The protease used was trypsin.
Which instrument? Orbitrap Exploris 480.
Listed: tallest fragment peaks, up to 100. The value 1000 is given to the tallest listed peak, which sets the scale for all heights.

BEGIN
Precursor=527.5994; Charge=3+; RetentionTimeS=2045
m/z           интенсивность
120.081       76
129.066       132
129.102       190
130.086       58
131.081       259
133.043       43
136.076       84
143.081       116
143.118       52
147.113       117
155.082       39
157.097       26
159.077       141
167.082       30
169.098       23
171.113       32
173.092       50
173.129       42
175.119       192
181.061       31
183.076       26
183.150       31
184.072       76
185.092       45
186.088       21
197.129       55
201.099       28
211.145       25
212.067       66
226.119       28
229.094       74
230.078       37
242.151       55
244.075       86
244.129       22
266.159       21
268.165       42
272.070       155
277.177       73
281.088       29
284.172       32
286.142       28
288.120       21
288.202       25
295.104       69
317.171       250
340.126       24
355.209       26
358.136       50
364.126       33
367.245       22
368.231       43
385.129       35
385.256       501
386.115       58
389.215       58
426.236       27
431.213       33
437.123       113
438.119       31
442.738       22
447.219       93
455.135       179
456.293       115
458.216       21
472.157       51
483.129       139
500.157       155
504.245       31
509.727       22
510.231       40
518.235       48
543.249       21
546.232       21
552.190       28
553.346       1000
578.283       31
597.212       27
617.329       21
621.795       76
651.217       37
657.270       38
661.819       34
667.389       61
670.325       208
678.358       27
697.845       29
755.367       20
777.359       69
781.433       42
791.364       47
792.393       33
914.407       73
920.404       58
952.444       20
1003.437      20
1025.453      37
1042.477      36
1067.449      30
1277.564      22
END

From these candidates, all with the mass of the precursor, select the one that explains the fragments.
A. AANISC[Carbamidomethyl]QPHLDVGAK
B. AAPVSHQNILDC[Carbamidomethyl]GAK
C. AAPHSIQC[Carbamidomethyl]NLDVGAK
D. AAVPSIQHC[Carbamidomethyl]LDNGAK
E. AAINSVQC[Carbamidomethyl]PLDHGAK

Choose D, AAVPSIQHC[Carbamidomethyl]LDNGAK. The counts of b and y ions that match are 3 for A, 6 for B, 3 for C, 15 for D and 3 for E.

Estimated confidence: 99%
Peak identities: 670.325: y12++; 129.102: y1-H2O; 147.113: y1; 143.081: b2; 447.219: y12+++; 621.795: y11++; 914.407: y8; 777.359: y7; 667.389: b7; 130.086: y1-NH3; 389.215: y4; 242.151: b3; 133.043: imm C(cam); 1025.453: y9-NH3; 1042.477: y9; 661.819: y12-NH3++; 504.245: y5; 578.283: y10++; 426.236: b5; 617.329: y6; 755.367: y14++